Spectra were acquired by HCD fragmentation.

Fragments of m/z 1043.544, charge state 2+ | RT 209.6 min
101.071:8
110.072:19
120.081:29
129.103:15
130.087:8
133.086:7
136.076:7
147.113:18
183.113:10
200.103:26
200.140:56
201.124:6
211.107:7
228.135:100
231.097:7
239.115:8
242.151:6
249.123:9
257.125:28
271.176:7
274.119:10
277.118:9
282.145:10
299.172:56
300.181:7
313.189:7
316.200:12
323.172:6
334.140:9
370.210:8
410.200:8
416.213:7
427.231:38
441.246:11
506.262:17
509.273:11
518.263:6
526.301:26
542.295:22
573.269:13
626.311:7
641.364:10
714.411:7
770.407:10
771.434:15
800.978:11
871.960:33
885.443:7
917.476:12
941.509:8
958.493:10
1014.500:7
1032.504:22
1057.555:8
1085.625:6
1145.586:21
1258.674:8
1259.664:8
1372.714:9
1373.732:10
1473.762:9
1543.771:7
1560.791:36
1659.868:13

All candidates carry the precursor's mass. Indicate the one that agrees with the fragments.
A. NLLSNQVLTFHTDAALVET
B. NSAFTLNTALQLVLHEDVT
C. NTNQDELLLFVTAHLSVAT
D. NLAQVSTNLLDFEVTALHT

D - NLAQVSTNLLDFEVTALHT.

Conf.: 99%
Peak labels: 228.135 = b2, 299.172 = b3, 200.140 = a2, 427.231 = b4, 1560.791 = y14, 120.081 = immonium F, 257.125 = y2, 526.301 = b5, 200.103 = int. AQ, 1032.504 = y9, 542.295 = y5, 1145.586 = y10, 110.072 = immonium H, 1659.868 = y15, 917.476 = y8, 509.273 = b5-17, 441.246 = y4, 770.407 = y7, 641.364 = y6, 282.145 = b3-17, 183.113 = int. VT-18, 1473.762 = y13, 1372.714 = y12, 249.123 = int. FE-28, 277.118 = int. FE, 101.071 = immonium Q, 239.115 = y2-18, 941.509 = b9, 370.210 = y3, 1258.674 = y11, 410.200 = b4-17, 1014.500 = y9-18, 211.107 = b2-17, 416.213 = int. QVST, 313.189 = int. LAQ, 271.176 = a3, 1543.771 = y14-17, 201.124 = int. VT